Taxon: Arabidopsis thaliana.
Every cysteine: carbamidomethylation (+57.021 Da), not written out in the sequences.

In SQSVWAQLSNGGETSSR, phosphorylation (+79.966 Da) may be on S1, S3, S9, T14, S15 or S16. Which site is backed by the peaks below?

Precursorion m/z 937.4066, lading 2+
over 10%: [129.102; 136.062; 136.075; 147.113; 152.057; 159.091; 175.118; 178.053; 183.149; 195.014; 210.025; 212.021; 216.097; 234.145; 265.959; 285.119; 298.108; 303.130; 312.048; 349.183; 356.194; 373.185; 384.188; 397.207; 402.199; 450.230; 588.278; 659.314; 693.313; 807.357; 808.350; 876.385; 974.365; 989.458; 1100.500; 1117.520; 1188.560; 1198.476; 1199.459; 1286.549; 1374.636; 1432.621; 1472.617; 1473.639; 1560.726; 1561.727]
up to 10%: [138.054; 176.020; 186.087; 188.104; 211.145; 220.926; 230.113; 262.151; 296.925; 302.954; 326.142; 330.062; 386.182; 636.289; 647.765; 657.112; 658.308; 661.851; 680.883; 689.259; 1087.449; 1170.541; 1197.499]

y4 at 450.230, y7 at 693.313 and y8 at 807.357: consistent with S9, not with T14. Placement on S9 fits b3 at 303.130, y12 at 1286.549 and y13 at 1472.617; placement on S3 does not. S9 accounts for y4 at 450.230, y7 at 693.313 and y8 at 807.357, which S15 cannot do. Result: site S9, SQSVWAQLS(ph)NGGETSSR.

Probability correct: 99%
What each peak is: 1188.560 [y12-H3PO4], 285.119 [b3-H2O], 216.097 [b2], 1374.636 [y13-H3PO4], 384.188 [b4-H2O], 989.458 [y10-H3PO4], 1117.520 [y11-H3PO4], 303.130 [b3], 693.313 [y7], 876.385 [y9-H3PO4], 1286.549 [y12], 450.230 [y4], 159.091 [W immonium], 807.357 [y8], 1473.639 [y13 13C], 1472.617 [y13], 659.314 [b6], 974.365 [y9], 1561.727 [y15-H3PO4 13C], 402.199 [b4], 588.278 [b5], 373.185 [int(SVW)], 1199.459 [y11-NH3 13C], 175.118 [y1], 349.183 [y3], 1198.476 [y11-NH3], 808.350 [y8 13C], 1560.726 [y15-H3PO4], 386.182 [int(WAQ)], 636.289 [y6], 1197.499 [y11-H2O], 1087.449 [y10], 262.151 [y2], 188.104 [a2]